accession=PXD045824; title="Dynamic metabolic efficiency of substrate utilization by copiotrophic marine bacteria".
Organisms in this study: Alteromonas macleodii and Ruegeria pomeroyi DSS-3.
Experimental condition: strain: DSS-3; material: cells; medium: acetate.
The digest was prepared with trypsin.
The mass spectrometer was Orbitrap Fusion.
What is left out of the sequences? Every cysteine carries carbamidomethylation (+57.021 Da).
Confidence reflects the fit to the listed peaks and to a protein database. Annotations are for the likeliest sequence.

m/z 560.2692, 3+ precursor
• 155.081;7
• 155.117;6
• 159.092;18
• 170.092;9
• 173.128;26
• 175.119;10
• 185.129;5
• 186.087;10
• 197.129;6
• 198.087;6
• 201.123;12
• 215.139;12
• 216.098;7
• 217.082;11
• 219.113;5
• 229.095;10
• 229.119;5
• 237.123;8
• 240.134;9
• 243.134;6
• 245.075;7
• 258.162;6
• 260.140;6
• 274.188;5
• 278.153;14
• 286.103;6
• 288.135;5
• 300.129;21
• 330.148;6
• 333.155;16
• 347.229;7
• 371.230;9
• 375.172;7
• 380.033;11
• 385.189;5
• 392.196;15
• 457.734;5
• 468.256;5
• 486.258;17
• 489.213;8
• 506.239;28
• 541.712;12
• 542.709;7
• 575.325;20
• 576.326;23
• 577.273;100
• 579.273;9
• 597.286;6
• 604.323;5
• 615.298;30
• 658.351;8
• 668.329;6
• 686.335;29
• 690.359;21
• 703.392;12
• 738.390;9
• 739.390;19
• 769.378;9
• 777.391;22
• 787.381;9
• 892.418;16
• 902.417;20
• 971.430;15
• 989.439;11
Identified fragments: {"278.153": "y2 +MK", "392.196": "y3 +N", "506.239": "y4 +N", "577.273": "y5 +A", "690.359": "y6 +L", "777.391": "y7 +S", "892.418": "y8 +D", "371.230": "b3 +KEL", "486.258": "b4 +D", "615.298": "b5 +E", "686.335": "b6 +A", "787.381": "b7 +T", "902.417": "b8 +D", "989.439": "b9 +S", "260.140": "y2-H2O", "375.172": "y3-NH3", "489.213": "y4-NH3", "240.134": "b2-H2O", "668.329": "b6-H2O", "769.378": "b7-H2O", "385.189": "b7-H2O 2+", "971.430": "b9-H2O", "173.128": "int SL-CO", "185.129": "int LA", "186.087": "int AN", "201.123": "int SL", "215.139": "int EL-CO", "217.082": "int TD", "229.095": "int NN", "229.119": "int LD", "243.134": "int EL", "245.075": "int DE", "300.129": "int ANN"}
Candidate: KELDEATDSLANNMK - 99%
Modified residues: none; Error: -1.3 ppm; Share of listed intensity explained: 65%; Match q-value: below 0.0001; Protein match: Lipoprotein (SPO3498a, V5UYY2); Position in protein: 149-163